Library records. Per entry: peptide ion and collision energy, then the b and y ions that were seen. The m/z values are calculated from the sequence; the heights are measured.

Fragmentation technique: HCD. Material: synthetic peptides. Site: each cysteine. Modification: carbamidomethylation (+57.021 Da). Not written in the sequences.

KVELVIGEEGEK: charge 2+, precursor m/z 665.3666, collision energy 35
147.113	100	y(1)
228.171	12	b(2)
333.177	18	y(3)
462.219	12	y(4)
487.264	8	y(9)++
569.366	13	b(5)
591.262	20	y(5)
648.284	50	y(6)
761.368	33	y(7)
860.436	30	y(8)
973.520	22	y(9)
1102.563	38	y(10)
1201.631	18	y(11)

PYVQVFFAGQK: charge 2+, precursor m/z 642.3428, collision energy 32
147.113	10	y(1)
261.123	100	b(2)
275.171	5	y(2)
332.193	21	y(3)
360.192	27	b(3)
403.230	22	y(4)
488.250	18	b(4)
550.298	22	y(5)
587.319	8	b(5)
697.367	39	y(6)
734.387	6	b(6)
796.435	33	y(7)
881.456	2	b(7)
924.494	36	y(8)
1023.562	49	y(9)
1186.625	19	y(10)

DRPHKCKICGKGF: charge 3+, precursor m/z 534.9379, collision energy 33
166.086	71	y(1)
223.108	74	y(2)
253.627	16	b(4)++
272.135	34	b(2)
317.675	80	b(5)++
351.203	16	y(3)
397.690	46	b(6)++
408.224	15	y(4)
461.737	72	b(7)++
485.236	27	y(8)++
506.247	93	b(4)
518.279	42	b(8)++
549.283	30	y(9)++
568.255	42	y(5)
598.295	33	b(9)++
626.806	40	b(10)++
634.342	31	b(5)
666.339	24	y(11)++
681.339	31	y(6)
690.853	100	b(11)++
719.364	43	b(12)++
809.434	21	y(7)
969.464	23	y(8)

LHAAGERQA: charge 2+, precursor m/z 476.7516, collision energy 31
251.150	52	b(2)
322.187	14	b(3)
374.215	4	y(3)
393.224	1	b(4)
420.210	49	y(8)++
560.279	12	y(5)
631.316	34	y(6)
702.353	100	y(7)
839.412	1	y(8)

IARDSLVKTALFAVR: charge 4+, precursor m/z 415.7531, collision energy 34
137.597	1	y(2)++
173.116	2	y(3)++
175.119	37	y(1)
185.128	4	b(2)
228.632	1	b(4)++
246.650	6	y(4)++
272.148	1	b(5)++
274.187	36	y(2)
303.192	1	y(5)++
328.690	1	b(6)++
341.230	2	b(3)
345.224	100	y(3)
442.272	4	b(8)++
453.282	2	y(8)++
456.257	3	b(4)
492.293	60	y(4)
492.795	9	b(9)++
502.816	1	y(9)++
516.307	4	y(14)+++
528.314	18	b(10)++
543.289	16	b(5)
584.856	3	b(11)++
605.377	8	y(5)
656.373	15	b(6)
658.390	1	b(12)++
660.388	2	y(12)++
676.414	9	y(6)
755.441	33	b(7)
777.462	13	y(7)
883.536	9	b(8)
905.557	2	y(8)
984.584	1	b(9)
1055.621	1	b(10)

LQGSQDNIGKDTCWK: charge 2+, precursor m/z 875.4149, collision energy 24
147.113	6	y(1)
242.150	29	b(2)
333.192	23	y(2)
594.270	41	y(4)
629.289	24	b(6)
709.297	25	y(5)
726.333	9	y(12)++
754.844	100	y(13)++
818.873	32	y(14)++
856.416	26	b(8)
894.414	69	y(7)
1007.498	9	y(8)
1121.541	32	y(9)
1156.559	32	b(11)
1236.568	12	y(10)
1508.680	20	y(13)

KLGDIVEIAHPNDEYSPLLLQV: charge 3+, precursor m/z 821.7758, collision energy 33
118.086	5	y(1)
242.186	3	b(2)
246.145	50	y(2)
299.208	1	b(3)
359.229	16	y(3)
414.235	10	b(4)
472.313	2	y(4)
527.319	8	b(5)
538.809	1	b(10)++
626.387	6	b(6)
644.356	2	b(12)++
682.450	3	y(6)
701.870	12	b(13)++
755.430	6	b(7)
766.391	32	b(14)++
847.923	29	b(15)++
868.514	7	b(8)
891.439	95	b(16)++
939.551	8	b(9)
939.965	24	b(17)++
996.507	100	b(18)++
1053.049	37	b(19)++
1076.610	18	b(10)
1109.591	7	b(20)++
1402.733	1	b(13)

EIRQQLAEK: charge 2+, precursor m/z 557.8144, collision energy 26
147.113	37	y(1)
276.155	27	y(2)
347.193	22	y(3)
384.722	6	b(6)++
399.235	3	b(3)
420.240	8	b(7)++
460.277	10	y(4)
484.762	3	b(8)++
493.293	100	y(8)++
527.294	2	b(4)
655.352	14	b(5)
716.394	2	y(6)
768.436	25	b(6)
839.473	52	b(7)
872.495	4	y(7)
968.516	74	b(8)

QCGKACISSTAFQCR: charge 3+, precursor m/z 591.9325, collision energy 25
175.119	4	y(1)
305.642	4	y(4)++
335.150	12	y(2)
391.684	11	y(6)++
409.686	7	b(7)++
435.200	5	y(7)++
453.202	5	b(8)++
463.208	23	y(3)
478.716	12	y(8)++
535.258	3	y(9)++
582.760	18	b(11)++
610.277	100	y(4)
681.314	75	y(5)
743.350	42	y(13)++
782.361	39	y(6)
818.365	4	b(7)
823.366	22	y(14)++
869.393	47	y(7)
956.425	50	y(8)
992.429	4	b(9)

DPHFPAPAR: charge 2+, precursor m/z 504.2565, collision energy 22
175.119	2	y(1)
213.087	1	b(2)
329.687	1	y(6)++
350.146	5	b(3)
398.217	70	y(7)++
414.246	1	y(4)
446.743	100	y(8)++
497.214	8	b(4)
511.299	34	y(5)
658.367	11	y(6)
795.426	1	y(7)

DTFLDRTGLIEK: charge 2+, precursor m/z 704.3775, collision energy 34
147.113	48	y(1)
217.082	17	b(2)
276.155	43	y(2)
364.150	8	b(3)
389.239	14	y(3)
408.751	4	y(7)++
453.719	3	b(8)++
466.264	1	y(8)++
477.234	3	b(4)
502.324	2	y(4)
510.261	3	b(9)++
522.806	5	y(9)++
559.345	3	y(5)
596.340	15	y(10)++
646.864	20	y(11)++
660.393	5	y(6)
748.362	8	b(6)
816.494	13	y(7)
849.410	3	b(7)
906.432	33	b(8)
931.521	25	y(8)
1019.516	100	b(9)
1044.605	29	y(9)
1132.600	47	b(10)
1191.673	17	y(10)
1261.642	32	b(11)

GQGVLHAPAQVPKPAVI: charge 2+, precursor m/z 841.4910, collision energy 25
231.170	6	y(2)
342.177	11	b(4)
399.260	39	y(4)
592.320	26	b(6)
614.364	14	y(12)++
624.408	52	y(6)
663.357	60	b(7)
670.906	13	y(13)++
726.410	11	b(15)++
748.951	7	y(15)++
775.944	33	b(16)++
831.447	7	b(9)
959.506	13	b(10)
1019.625	72	y(10)
1058.574	100	b(11)
1090.662	24	y(11)
1227.721	29	y(12)
1283.722	31	b(13)
1340.805	12	y(13)

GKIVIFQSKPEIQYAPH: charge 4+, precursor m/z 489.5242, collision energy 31
156.077	53	y(1)
186.124	23	b(2)
244.119	2	y(4)++
253.130	100	y(2)
299.208	17	b(3)
324.167	18	y(3)
398.276	46	b(4)
477.738	10	y(8)++
482.245	2	y(12)+++
487.230	36	y(4)
511.360	49	b(5)
541.785	4	y(9)++
585.301	12	y(10)++
614.358	11	b(11)++
649.330	6	y(11)++
658.429	11	b(6)
670.900	4	b(12)++
722.865	5	y(12)++
728.373	3	y(6)
786.487	4	b(7)
873.519	2	b(8)
954.468	16	y(8)
1001.614	2	b(9)